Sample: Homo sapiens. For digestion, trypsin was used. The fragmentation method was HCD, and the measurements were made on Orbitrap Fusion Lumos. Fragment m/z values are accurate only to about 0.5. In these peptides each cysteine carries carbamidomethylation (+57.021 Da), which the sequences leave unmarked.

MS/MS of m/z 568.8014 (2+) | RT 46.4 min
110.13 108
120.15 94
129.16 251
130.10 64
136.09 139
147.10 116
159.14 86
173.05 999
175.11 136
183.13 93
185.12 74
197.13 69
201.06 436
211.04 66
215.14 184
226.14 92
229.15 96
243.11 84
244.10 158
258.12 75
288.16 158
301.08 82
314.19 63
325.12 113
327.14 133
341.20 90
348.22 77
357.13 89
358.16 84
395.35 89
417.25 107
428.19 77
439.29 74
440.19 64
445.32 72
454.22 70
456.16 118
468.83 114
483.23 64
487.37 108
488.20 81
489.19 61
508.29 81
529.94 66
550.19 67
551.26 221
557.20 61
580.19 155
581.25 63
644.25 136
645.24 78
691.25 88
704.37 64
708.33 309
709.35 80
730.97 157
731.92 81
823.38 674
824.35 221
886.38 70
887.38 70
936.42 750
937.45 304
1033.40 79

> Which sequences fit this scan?
SIIDQYELR
ID confidence: secure, 99%

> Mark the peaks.
y1 +R 175.11
y2 +L 288.16
y3 +E 417.25
y4 +Y 580.19
y5 +Q 708.33
y6 +D 823.38
y7 +I 936.42
y7(2+) 468.83
b2 +SI 201.06
b3 +I 314.19
b5 +DQ 557.20
b2-H2O 183.13
a2 173.05
imm Y 136.09
y4 M+1 581.25
y5 M+1 709.35
y6 M+1 824.35
y7 M+1 937.45

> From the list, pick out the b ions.
b2, b3 and b5.